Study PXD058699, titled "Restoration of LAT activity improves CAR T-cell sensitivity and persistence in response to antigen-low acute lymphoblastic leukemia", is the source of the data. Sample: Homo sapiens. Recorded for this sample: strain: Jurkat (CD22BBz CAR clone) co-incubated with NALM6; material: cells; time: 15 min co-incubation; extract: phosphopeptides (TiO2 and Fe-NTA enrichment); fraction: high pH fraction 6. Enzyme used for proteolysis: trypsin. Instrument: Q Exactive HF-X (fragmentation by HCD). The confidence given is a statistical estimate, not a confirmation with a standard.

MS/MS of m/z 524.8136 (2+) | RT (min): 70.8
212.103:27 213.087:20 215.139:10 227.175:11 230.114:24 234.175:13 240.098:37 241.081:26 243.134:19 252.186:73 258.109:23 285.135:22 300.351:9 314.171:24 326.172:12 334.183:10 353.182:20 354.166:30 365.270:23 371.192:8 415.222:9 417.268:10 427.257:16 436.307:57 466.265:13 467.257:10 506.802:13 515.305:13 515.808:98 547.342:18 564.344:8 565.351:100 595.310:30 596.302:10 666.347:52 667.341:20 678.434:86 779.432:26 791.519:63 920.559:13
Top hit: QELLEALTK[Label:2H(4)] (99%)
Modified residues: a SILAC label on K9
Chemical formula: C46H77[2H]4N11O16
Calculated monoisotopic mass: 1047.6114 Da
Matched intensity: 83%
From protein: X-ray repair cross-complementing protein 6 (XRCC6, P12956)
Protein positions: 597-605
Organism: Homo sapiens
Residues the ladder does not order: T8-K9
Fragment annotation:
mz,ion
252.186,y2
365.270,y3
436.307,y4
565.351,y5
678.434,y6
791.519,y7
920.559,y8
258.109,b2
371.192,b3
234.175,y2-H2O
547.342,y5-H2O
240.098,b2-H2O
241.081,b2-NH3
353.182,b3-H2O
354.166,b3-NH3
466.265,b4-H2O
595.310,b5-H2O
666.347,b6-H2O
779.432,b7-H2O
230.114,a2
515.808,parent-H2O^2+
215.139,int(LT)
227.175,int(LL)
243.134,int(EL)
314.171,int(LEA)
415.222,int(EALT)
427.257,int(LLEA)